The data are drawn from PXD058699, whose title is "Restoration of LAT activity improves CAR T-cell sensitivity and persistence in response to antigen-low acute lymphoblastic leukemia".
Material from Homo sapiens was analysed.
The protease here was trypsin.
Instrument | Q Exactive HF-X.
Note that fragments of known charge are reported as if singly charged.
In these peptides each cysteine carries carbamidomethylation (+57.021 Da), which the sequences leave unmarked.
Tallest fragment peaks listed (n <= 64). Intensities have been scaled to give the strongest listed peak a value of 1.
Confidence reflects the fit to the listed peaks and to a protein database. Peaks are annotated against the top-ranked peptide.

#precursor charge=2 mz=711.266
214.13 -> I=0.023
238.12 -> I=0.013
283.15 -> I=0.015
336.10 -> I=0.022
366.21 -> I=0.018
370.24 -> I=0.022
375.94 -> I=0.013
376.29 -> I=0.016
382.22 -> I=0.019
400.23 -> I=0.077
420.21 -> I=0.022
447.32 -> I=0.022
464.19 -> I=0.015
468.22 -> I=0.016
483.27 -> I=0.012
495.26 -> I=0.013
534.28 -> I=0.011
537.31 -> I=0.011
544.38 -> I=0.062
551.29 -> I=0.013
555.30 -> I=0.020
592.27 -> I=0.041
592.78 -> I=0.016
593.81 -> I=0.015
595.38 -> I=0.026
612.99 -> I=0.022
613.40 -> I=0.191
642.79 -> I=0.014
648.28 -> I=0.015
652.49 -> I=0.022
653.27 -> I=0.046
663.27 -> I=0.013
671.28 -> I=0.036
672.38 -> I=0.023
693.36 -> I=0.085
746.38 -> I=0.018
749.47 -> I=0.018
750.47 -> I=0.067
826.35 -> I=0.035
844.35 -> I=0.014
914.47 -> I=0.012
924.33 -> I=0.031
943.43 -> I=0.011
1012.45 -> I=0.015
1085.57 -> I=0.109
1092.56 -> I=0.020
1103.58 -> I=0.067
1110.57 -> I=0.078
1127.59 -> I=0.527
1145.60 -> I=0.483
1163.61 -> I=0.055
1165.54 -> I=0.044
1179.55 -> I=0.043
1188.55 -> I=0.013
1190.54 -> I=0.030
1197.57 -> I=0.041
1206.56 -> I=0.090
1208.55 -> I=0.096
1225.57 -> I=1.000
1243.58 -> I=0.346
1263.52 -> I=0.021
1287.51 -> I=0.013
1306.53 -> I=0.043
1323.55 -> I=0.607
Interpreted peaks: [(400.23, "y(3) +PQR"), (214.13, "b(2) +GR"), (382.22, "y(3)-H2O"), (483.27, "y(4)-H3PO4"), (943.43, "y(7)-H3PO4"), (283.15, "b(3)-H3PO4"), (420.21, "b(4)-H3PO4"), (924.33, "b(7)-H3PO4")]
First choice: GRS[Phospho]HS[Phospho]RT[Phospho]PQR (90%)
Modified residues: phosphorylation on S3, phosphorylation on S5 and phosphorylation on T7
Elemental formula: C46H83N22O24P3
Theoretical neutral mass: 1420.5163 Da
Bonds covered: 2 of 9
Precursor neutral mass: 1420.517 Da